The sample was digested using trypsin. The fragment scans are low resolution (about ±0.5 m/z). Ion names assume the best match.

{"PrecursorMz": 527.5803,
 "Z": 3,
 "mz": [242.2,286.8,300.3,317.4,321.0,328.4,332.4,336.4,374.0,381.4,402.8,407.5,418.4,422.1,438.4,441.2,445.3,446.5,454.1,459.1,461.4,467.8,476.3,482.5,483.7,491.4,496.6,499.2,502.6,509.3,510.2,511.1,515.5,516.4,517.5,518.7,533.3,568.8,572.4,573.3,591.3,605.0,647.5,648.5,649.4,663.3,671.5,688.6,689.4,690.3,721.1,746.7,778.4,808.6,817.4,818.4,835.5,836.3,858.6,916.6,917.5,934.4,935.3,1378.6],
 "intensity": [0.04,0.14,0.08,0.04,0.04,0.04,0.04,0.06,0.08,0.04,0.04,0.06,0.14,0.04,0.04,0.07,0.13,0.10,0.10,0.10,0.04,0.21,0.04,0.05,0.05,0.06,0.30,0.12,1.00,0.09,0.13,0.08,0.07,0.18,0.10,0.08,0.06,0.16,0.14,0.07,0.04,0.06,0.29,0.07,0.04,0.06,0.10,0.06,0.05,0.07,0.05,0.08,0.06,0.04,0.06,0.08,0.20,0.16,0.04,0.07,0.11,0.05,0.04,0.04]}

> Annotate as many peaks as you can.
300.3 y3-17, 317.4 y3, 374.0 y7^2, 418.4 b7^2, 438.4 y8^2, 445.3 y4, 467.8 b8^2, 516.4 y5, 533.3 b9^2, 568.8 b10^2, 591.3 b5, 605.0 y11^2, 647.5 y6, 648.5 y6 M+1, 817.4 b7-18, 835.5 b7, 934.4 b8, 935.3 b8 M+1

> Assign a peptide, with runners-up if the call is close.
1) EENFADEVMAQIKG (0.99)

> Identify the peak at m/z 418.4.
mz=418.4; ion=b7^2; description=the first 7 residues (EENFADE), charge 2+

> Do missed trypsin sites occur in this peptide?
Uncut after K13; total 1.

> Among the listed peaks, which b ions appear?
b5, b7, b8, b9 and b10.